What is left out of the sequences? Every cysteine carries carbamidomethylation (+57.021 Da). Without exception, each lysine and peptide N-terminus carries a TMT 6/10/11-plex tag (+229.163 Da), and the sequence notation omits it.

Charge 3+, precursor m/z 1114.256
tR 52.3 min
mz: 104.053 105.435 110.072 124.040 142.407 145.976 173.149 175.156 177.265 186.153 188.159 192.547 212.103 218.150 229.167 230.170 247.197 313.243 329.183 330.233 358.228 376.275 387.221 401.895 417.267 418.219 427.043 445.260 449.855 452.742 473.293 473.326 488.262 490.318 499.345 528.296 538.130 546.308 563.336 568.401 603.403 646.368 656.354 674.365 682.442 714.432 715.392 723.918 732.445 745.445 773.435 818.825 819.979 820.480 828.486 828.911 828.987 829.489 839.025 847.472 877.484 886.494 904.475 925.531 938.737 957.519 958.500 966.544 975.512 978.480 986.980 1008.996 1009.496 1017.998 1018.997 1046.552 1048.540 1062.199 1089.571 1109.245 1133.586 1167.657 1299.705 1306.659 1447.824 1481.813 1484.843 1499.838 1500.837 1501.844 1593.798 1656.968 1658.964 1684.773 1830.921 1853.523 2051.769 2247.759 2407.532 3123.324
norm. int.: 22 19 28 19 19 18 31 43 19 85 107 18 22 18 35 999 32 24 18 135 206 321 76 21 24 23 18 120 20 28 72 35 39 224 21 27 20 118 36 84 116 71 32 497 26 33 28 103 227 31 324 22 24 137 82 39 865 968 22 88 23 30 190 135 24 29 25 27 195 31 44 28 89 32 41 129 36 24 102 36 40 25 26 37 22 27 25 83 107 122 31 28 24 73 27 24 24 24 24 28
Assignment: QSTQVMAASMSAFDPLKNQDEINK
Assignment confidence: 99%
Other possibilities: n/a
Modified residues: only the fixed ones; Chemical formula: C135[13C]12H241N34[15N]3O46S2; Matched intensity: 76%; Backbone bonds with an ion: 18 of 23; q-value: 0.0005; Protein: TFG protein (Tfg, Q9Z1A1); Taxon: Mus musculus; Order not shown by the fragments: M10-F13, P15-L16, N18-Q19
Peaks accounted for:
104.053,Imm-M
230.170,intact tag
329.183,int. TQV
330.233,a1
358.228,b1
376.275,y1
417.267,a2
445.260,b2
473.293,y2-NH3
490.318,y2
528.296,b3-H2O
546.308,b3
568.401,int. PLK
603.403,y3
646.368,a4
656.354,b4-H2O
674.365,b4
682.442,int. PLKN
714.432,y4-H2O
715.392,int. KNQD
723.918,y8²⁺
732.445,y4
745.445,a5
773.435,b5
819.979,y10-H2O²⁺
820.480,y10-NH3²⁺
828.987,y10²⁺
829.489,y10²⁺ 13C
847.472,y5
886.494,y11²⁺
904.475,b6
925.531,int. PLKNQD
975.512,b7
1046.552,b8
1089.571,y7
1133.586,b9
1656.968,y10
1684.773,b14

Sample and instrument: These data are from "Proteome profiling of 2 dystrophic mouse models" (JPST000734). Origin (species): Mus musculus. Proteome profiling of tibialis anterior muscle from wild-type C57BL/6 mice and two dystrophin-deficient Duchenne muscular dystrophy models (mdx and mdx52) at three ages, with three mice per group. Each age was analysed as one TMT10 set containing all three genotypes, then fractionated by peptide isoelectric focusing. Sample details: strain: C57BL/6 background; material: tibialis anterior muscle; health: mixed: healthy and Duchenne muscular dystrophy models; multiplexed genotypes: wild type, mdx, mdx52 (3 mice each); fraction: IEF fraction 57. The enzyme used for digestion was trypsin. MS instrument: Q Exactive | fragmentation: HCD.